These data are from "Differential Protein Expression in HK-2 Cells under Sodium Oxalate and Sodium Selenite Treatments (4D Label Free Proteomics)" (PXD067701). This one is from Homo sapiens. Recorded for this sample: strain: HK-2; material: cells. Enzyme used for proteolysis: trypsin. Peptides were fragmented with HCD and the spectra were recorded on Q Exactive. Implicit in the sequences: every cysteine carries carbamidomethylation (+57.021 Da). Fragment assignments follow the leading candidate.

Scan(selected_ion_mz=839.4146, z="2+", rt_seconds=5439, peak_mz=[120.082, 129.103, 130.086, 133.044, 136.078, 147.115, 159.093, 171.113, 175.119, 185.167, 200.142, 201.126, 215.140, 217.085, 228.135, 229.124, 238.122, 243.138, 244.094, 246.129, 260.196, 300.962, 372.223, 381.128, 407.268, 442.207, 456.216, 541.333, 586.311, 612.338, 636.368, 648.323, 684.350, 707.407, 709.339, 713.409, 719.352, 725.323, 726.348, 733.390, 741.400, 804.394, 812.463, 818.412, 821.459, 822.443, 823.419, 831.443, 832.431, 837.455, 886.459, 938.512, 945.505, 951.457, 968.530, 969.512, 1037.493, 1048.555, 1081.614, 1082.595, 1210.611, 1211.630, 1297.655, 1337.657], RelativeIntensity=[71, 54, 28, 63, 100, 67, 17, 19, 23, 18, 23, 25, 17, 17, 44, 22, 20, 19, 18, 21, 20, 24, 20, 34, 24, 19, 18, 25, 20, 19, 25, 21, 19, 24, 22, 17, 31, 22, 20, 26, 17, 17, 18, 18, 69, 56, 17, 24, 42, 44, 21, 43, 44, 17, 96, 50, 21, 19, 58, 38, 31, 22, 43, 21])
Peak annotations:
120.082	imm. F
129.103	y1-H2O+
130.086	y1-NH3+
133.044	imm. C(cam)
136.078	imm. Y
147.115	y1+
260.196	y2+
381.128	b3+
407.268	y3+
636.368	y5+
707.407	y6+
821.459	y7+
968.530	y8+
1081.614	y9+
1297.655	y11+
Top candidate: YGCSELFNATQFIK
Chance of being right: 99%
Competing matches: n/a
Mods: only the fixed ones
Precursor mass error: +16.6 ppm
Share of listed intensity explained: 39%
Backbone bonds with an ion: 9 of 13
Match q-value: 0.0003
Protein match: Sec1 family domain-containing protein 1 (SCFD1, Q8WVM8)
Taxon: Homo sapiens
Precursor neutral mass: 1676.815 Da
Specificity: one end was not made by the enzyme